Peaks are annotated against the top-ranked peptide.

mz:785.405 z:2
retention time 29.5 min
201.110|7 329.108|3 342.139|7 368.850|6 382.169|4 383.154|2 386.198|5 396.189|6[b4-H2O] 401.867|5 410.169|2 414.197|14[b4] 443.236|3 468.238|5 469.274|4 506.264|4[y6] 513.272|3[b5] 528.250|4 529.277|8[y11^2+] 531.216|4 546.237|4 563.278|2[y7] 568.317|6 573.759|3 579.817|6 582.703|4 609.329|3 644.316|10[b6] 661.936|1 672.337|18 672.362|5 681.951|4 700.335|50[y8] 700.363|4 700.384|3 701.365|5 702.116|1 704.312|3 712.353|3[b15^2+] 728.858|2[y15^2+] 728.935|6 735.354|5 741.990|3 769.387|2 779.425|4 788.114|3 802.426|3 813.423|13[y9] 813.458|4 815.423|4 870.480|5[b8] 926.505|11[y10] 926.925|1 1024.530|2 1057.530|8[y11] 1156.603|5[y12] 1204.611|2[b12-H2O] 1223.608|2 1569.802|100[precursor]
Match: IDNAVMLLHGTGGSGK
Match confidence: 0.99
Next best: -
Modified residues: none
Calculated mass: 1568.7981 Da
Bond coverage: 9 of 15
Protein: Homoserine O-acetyltransferase (CCNA_03309, A0A0H3CCS8)
Position in protein: 69-84
Taxon: Caulobacter vibrioides
Termini: one end was not made by the enzyme

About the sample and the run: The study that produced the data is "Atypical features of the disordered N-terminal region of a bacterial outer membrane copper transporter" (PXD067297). Source organism: Caulobacter vibrioides NA1000. The proteins were cleaved with trypsin. The instrument in this experiment was timsTOF Pro.